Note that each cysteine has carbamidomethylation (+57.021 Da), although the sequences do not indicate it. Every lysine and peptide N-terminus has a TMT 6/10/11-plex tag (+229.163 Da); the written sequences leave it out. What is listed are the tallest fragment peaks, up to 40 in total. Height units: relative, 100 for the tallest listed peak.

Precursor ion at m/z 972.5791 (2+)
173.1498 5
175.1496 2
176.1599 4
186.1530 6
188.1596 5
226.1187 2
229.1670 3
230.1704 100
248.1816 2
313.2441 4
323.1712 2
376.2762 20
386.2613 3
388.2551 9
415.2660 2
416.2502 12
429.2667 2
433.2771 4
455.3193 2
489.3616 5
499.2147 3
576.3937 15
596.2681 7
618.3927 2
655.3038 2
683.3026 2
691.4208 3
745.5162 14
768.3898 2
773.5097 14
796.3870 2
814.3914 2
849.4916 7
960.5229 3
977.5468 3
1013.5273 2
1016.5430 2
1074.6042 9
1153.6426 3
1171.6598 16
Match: WKPPQGTDSIK
Match probability: 99%
Close rivals: -
Bond coverage: 9 of 10
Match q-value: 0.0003
From protein: Poly(U)-binding-splicing factor PUF60 (PUF60, Q9UHX1)
Protein positions: 33-43
Peak identities:
- internal-PQ, 226.1187
- intact tag, 230.1704
- internal-PPQ, 323.1712
- y1, 376.2762
- a1, 388.2551
- b1, 416.2502
- internal-KP, 455.3193
- y2, 489.3616
- internal-PQGTD, 499.2147
- y3, 576.3937
- internal-PPQGTD, 596.2681
- y4, 691.4208
- a2, 745.5162
- b2, 773.5097
- y6, 849.4916
- y7-17, 960.5229
- y7, 977.5468
- y8, 1074.6042
- y9-18, 1153.6426
- y9, 1171.6598

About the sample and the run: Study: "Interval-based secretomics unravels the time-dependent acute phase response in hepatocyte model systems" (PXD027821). Material from Homo sapiens was analysed. The sample: material: secretome (cell culture supernatant). Proteolysis was carried out with trypsin. Instrument: Q Exactive.